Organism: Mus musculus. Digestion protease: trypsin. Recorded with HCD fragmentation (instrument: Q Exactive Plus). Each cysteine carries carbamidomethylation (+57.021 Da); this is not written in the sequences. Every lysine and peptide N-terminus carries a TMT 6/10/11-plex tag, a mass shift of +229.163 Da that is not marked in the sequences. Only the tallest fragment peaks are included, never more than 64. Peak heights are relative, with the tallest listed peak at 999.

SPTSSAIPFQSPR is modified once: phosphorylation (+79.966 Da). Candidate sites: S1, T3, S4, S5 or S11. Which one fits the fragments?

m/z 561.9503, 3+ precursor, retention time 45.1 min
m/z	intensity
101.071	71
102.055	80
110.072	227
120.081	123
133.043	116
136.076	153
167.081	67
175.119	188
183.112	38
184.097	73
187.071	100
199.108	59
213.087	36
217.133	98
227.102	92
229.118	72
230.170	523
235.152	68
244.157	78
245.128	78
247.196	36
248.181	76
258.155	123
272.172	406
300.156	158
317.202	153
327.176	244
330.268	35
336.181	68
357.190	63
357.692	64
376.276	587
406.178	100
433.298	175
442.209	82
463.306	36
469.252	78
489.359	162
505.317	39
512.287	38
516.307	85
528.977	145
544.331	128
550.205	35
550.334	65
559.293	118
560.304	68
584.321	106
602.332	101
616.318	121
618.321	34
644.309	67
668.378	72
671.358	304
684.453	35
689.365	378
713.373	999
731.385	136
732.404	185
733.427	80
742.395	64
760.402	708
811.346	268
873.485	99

What is seen for b5 at 689.365, b6 at 760.402 and y6 at 811.346 fits S11 and does not fit S5. The ions b5 at 689.365, b6 at 760.402 and y6 at 811.346 fit S11 and not S4. When tested against b5 at 689.365, b6 at 760.402 and y6 at 811.346, the placement at S11 holds and the placement at T3 does not. Site: S11. Peptide: SPTSSAIPFQS(ph)PR.

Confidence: very high
Identified fragments:
y6-H3PO4	713.373
b6	760.402
cleaved tag	230.170
y2	272.172
b5	689.365
b5-H2O	671.358
y6	811.346
y1	175.119
a6	732.404
b1	317.202
imm(F)	120.081
y5-H3PO4	616.318
b4-H2O	584.321
b4	602.332
y6++	406.178
b7	873.485
int PF-CO	217.133
int PF	245.128
y4-H3PO4	469.252
imm(Q)	101.071
b6-H2O	742.395
y6-H3PO4++	357.190
int PT	199.108
y4-NH3	550.205